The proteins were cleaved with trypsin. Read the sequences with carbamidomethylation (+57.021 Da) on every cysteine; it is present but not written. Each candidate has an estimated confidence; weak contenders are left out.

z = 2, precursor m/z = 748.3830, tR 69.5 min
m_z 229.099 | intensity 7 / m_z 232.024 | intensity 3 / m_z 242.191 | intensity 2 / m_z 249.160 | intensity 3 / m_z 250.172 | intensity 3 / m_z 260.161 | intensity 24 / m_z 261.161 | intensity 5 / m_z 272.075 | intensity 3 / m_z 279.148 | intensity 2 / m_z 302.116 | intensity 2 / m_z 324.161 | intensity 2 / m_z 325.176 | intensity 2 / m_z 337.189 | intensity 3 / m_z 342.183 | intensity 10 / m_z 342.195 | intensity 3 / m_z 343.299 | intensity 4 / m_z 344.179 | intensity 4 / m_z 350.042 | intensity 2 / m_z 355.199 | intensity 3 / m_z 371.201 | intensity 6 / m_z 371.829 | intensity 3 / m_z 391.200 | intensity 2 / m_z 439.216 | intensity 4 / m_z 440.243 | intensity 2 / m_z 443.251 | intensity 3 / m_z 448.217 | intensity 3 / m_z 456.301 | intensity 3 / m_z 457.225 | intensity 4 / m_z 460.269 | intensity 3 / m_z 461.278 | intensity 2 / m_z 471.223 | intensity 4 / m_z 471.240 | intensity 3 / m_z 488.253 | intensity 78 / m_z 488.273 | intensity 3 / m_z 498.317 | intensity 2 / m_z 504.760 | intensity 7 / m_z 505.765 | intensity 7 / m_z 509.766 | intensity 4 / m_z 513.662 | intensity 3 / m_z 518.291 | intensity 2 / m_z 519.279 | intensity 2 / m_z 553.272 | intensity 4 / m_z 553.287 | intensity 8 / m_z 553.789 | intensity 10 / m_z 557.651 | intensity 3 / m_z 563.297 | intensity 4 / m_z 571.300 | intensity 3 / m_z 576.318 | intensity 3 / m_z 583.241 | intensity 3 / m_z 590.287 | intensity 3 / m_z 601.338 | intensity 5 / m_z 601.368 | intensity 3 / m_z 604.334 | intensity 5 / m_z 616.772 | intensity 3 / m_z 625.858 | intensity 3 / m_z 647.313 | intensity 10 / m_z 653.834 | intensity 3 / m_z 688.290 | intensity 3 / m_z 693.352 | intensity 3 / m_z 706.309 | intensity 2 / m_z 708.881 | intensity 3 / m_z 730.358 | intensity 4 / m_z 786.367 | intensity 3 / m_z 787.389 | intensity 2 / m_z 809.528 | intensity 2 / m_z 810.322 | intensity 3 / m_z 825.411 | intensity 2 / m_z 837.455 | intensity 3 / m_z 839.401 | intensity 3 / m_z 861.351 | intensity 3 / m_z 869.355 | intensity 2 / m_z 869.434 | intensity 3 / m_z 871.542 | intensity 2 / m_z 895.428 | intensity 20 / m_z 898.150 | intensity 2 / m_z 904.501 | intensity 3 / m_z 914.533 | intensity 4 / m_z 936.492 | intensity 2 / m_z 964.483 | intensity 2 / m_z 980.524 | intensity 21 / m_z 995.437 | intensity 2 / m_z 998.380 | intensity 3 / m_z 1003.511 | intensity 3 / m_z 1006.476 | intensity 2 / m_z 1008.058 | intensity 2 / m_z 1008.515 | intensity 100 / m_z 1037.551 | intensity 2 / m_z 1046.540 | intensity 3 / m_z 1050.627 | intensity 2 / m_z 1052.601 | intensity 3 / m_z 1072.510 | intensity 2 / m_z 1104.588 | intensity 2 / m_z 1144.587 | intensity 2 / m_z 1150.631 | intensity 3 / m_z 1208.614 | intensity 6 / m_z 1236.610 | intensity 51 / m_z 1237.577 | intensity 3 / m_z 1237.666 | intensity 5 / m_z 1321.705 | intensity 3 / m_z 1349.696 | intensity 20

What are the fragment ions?
y2+ +LQ: 260.16
y3+ +M: 391.20
y4+ +P: 488.25
y5+ +L: 601.34
b3+ +RVD: 371.20
b5+ +FE: 647.31
b7+ +TF: 895.43
b7++: 448.22
b8+ +L: 1008.52
b8++: 504.76
b9++ +P: 553.29
b10+ +M: 1236.61
b11+ +L: 1349.70
y4-NH3+: 471.22
b6-H2O+: 730.36
b7-H2O++: 439.22
a8+: 980.52
a10+: 1208.61
int PM: 229.10
int FL: 261.16
int LPM: 342.18
b9++ isotope: 553.79

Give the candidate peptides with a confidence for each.
RVDFETFLPMLQ (confidence 99%)

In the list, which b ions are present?
b3, b5, b7, b8, b9, b10 and b11.

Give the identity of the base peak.
mz=1008.515; ion=b8+; description=the first 8 residues (RVDFETFL), charge 1+

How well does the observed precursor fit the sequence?
m/z (calc) = 748.3843; error = -1.8 ppm.

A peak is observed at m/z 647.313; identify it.
m/z 647.313 is b5+: the first 5 residues (RVDFE), charge 1+.